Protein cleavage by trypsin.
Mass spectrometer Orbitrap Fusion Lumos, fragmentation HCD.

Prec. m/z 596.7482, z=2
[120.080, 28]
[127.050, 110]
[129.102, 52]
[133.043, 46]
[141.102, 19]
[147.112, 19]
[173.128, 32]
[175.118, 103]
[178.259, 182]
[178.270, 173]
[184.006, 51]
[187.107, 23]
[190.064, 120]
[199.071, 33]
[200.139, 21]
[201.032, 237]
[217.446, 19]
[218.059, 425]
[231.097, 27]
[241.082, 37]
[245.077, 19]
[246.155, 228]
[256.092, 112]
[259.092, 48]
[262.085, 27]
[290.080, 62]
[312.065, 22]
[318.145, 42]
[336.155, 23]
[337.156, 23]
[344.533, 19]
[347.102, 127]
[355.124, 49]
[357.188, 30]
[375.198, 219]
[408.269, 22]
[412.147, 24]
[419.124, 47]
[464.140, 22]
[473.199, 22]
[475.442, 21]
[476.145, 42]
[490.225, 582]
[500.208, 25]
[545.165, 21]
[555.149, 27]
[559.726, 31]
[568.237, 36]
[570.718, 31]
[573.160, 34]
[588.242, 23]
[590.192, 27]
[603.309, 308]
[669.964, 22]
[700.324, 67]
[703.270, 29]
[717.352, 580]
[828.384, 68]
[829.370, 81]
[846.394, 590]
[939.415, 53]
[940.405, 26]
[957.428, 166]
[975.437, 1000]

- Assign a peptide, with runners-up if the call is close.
  #1 GC[Carbamidomethyl]EENLDEAR: 99%

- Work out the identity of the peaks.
  975.437 y8 | 846.394 y7 | 490.225 y4 | 717.352 y6 | 218.059 b2 | 603.309 y5 | 246.155 y2 | 375.198 y3 | 957.428 y8-H2O | 347.102 b3 | 190.064 a2 | 175.118 y1 | 829.370 y7-NH3 | 828.384 y7-H2O | 700.324 y6-NH3 | 290.080 int(C[Carbamidomethyl]E) | 259.092 int(EE) | 419.124 int(C[Carbamidomethyl]EE) | 133.043 Imm-C(cam) | 476.145 b4 | 241.082 int(EE-H2O) | 568.237 y9²⁺ | 573.160 b5-NH3 | 559.726 y9-NH3²⁺ | 357.188 y3-H2O | 703.270 b6 | 262.085 int(C[Carbamidomethyl]E-CO) | 231.097 int(EE-CO) | 590.192 b5 | 473.199 y4-NH3 | 245.077 int(DE)

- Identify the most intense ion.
  Peak at m/z 975.437, assigned y8: the last 8 residues (EENLDEAR), charge 1+.